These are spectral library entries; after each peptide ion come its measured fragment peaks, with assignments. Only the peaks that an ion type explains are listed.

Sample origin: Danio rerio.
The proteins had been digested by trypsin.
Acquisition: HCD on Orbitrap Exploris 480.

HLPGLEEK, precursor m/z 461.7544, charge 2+
110.071	0.69 [immonium H]
129.102	0.29 [y1-H2O]
130.086	0.13 [y1-NH3]
147.113	0.19 [y1]
223.156	0.76 [a2]
251.150	0.66 [b2]
258.145	0.11 [y2-H2O]
268.166	0.07 [LPG internal]
276.156	0.06 [y2]
387.188	0.06 [y3-H2O]
397.209	0.18 [PGLE internal]
405.202	0.05 [y3]
526.254	0.11 [PGLEE internal]
575.302	0.05 [y5]
647.357	0.05 [b6]
654.349	0.05 [y6-H2O]
672.357	1.00 [y6]
785.441	0.08 [y7]
Confidence: 0.99

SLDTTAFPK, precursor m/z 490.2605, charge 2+
120.081	0.09 [immonium F]
129.102	0.07 [y1-H2O]
130.086	0.02 [y1-NH3]
147.113	0.04 [y1]
173.129	1.00 [a2]
183.114	0.02 [b2-H2O]
201.124	0.29 [b2]
226.155	0.06 [y2-H2O]
227.139	0.02 [y2-NH3]
244.166	0.31 [y2]
288.156	0.03 [a3]
300.119	0.04 [DTT-H2O internal]
316.152	0.03 [b3]
318.129	0.02 [DTT internal]
389.168	0.09 [DTTA internal]
391.235	0.07 [y3]
462.271	0.03 [y4]
563.322	0.05 [y5]
664.367	0.10 [y6]
761.383	0.05 [y7-H2O]
779.394	0.34 [y7]
Confidence: 0.99

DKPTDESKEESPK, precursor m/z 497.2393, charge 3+
129.102	1.00 [y1-H2O]
130.087	0.06 [y1-NH3]
147.113	0.12 [y1]
226.121	0.21 [b2-H2O]
226.157	0.06 [y2-H2O]
227.102	0.04 [b2-NH3]
244.132	0.07 [b2]
244.167	0.21 [y2]
314.139	0.05 [PTD internal]
331.200	0.04 [y3]
402.712	0.05 [y7++]
443.181	0.04 [PTDE internal]
458.227	0.04 [y8-H2O++]
491.571	0.04 [p-NH3+++]
524.749	0.03 [y9++]
566.268	0.04 [y10-H2O++]
575.269	0.14 [y10++]
580.263	0.03 [b10++]
589.288	0.09 [y5]
614.786	0.11 [y11-H2O++]
623.795	0.54 [y11++]
658.311	0.03 [PTDESK internal]
717.383	0.03 [y6]
804.419	0.05 [y7]
933.460	0.03 [y8]
1149.543	0.10 [y10]
Confidence: 0.99

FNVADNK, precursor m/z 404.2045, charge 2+
120.081	1.00 [immonium F]
129.102	0.37 [y1-H2O]
130.086	0.10 [y1-NH3]
147.113	0.18 [y1]
234.124	0.03 [a2]
244.129	0.05 [y2-NH3]
245.092	0.07 [b2-NH3]
261.156	0.18 [y2]
262.118	0.14 [b2]
359.157	0.02 [y3-NH3]
376.185	0.09 [y3]
447.219	0.17 [y4]
546.290	0.16 [y5]
643.305	0.10 [y6-NH3]
660.332	0.13 [y6]
Confidence: 0.99